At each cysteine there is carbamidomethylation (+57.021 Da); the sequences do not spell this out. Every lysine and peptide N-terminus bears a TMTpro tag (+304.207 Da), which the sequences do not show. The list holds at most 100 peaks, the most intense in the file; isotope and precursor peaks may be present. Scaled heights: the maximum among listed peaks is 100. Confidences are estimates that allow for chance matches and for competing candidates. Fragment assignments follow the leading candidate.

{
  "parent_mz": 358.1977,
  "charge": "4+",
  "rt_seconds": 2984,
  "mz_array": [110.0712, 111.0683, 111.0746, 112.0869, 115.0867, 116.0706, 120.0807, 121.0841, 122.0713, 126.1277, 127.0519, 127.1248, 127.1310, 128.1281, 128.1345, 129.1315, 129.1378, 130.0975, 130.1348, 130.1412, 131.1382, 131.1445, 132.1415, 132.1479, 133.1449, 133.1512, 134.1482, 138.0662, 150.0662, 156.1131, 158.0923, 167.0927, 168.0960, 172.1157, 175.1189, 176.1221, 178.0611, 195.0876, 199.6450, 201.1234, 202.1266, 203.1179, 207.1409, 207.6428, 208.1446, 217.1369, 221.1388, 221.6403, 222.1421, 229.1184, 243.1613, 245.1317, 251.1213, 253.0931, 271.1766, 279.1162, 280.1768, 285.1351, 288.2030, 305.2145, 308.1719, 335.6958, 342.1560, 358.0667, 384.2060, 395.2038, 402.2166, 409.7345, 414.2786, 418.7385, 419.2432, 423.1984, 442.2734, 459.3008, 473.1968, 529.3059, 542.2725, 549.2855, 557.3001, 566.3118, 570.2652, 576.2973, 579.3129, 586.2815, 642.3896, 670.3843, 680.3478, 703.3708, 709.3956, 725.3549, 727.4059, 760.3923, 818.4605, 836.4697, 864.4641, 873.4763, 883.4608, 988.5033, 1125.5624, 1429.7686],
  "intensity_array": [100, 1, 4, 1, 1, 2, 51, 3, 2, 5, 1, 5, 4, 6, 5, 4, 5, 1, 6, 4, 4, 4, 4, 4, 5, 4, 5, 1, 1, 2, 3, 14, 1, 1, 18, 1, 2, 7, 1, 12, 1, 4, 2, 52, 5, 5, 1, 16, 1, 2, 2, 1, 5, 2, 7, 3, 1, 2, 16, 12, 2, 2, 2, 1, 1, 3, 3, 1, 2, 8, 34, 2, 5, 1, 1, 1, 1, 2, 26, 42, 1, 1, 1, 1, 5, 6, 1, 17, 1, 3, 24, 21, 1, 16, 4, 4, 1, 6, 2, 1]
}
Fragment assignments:
175.1189 y_1
288.2030 y_2
419.2432 y_3
566.3118 y_4
703.3708 y_5
760.3923 y_6
873.4763 y_7
988.5033 y_8
442.2734 b_1
221.6403 b_1++
557.3001 b_2
670.3843 b_3
335.6958 b_3++
727.4059 b_4
864.4641 b_5
158.0923 y_1-NH3
271.1766 y_2-NH3
402.2166 y_3-NH3
549.2855 y_4-NH3
709.3956 b_4-H2O
414.2786 a_1
529.3059 a_2
642.3896 a_3
836.4697 a_5
1429.7686 parent
167.0927 internal-GH-CO
195.0876 internal-GH
201.1234 internal-DL-CO
217.1369 internal-ML-CO
229.1184 internal-DL
245.1317 internal-ML
251.1213 internal-FM-CO
279.1162 internal-FM
285.1351 internal-HF
308.1719 internal-LGH
342.1560 internal-GHF
423.1984 internal-DLGH
473.1968 internal-GHFM
110.0712 immonium H
112.0869 immonium R-NH3
120.0807 immonium F
305.2145 tag ion
126.1277 tag reporter
127.1248 tag reporter
127.1310 tag reporter
128.1281 tag reporter
128.1345 tag reporter
129.1315 tag reporter
129.1378 tag reporter
130.1348 tag reporter
130.1412 tag reporter
131.1382 tag reporter
131.1445 tag reporter
132.1415 tag reporter
132.1479 tag reporter
133.1449 tag reporter
133.1512 tag reporter
134.1482 tag reporter
111.0746 immonium H M+1
121.0841 immonium F M+1
168.0960 internal-GH-CO M+1
176.1221 y_1 M+1
202.1266 internal-DL-CO M+1
222.1421 b_1++ M+1
Candidate sequences: {"HDLGHFMLR": 0.99}
Matched intensity: 84%
Bond coverage: 8 of 8
Neutral mass: 1428.762 Da
Order not fixed by the main ion series: none

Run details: organism=Rattus norvegicus. Proteins were cut into peptides with trypsin. Measured on Q Exactive HF.